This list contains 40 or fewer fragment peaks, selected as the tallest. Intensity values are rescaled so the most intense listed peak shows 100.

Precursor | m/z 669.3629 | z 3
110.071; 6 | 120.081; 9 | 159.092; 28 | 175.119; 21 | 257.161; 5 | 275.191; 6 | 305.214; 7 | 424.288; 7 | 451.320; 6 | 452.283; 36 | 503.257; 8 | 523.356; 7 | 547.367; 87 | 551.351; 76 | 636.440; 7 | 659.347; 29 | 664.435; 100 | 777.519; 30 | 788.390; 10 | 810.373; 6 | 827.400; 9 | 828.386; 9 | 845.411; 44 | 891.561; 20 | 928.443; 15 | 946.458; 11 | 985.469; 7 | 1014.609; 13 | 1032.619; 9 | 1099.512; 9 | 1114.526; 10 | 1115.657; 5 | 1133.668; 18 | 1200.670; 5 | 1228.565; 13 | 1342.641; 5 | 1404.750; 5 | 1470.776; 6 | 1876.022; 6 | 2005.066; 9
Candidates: {"[TMTpro]-FVLIN[Ammonia-loss]WTGEGVNDVR": "unlikely"}
Observed mass: 2005.067 Da
Ions assigned: 175.119 -> y1, 503.257 -> y4, 659.347 -> y6, 788.390 -> y7, 845.411 -> y8, 946.458 -> y9, 1342.641 -> y12, 452.283 -> b1, 551.351 -> b2, 664.435 -> b3, 777.519 -> b4, 1404.750 -> b10, 257.161 -> y2-NH3, 827.400 -> y8-H2O, 828.386 -> y8-NH3, 928.443 -> y9-H2O, 1114.526 -> y10-H2O, 1200.670 -> b8-H2O, 424.288 -> a1, 523.356 -> a2, 636.440 -> a3, 120.081 -> immonium F, 159.092 -> immonium W, 305.214 -> whole tag

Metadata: The specimen is from Rattus norvegicus. The sample: material: hippocampus; time: aged (70 weeks old at start); tmt mix: ethanol gavage and water gavage rats; fraction: 16. The enzyme used for digestion was trypsin. Spectrometer: Q Exactive HF.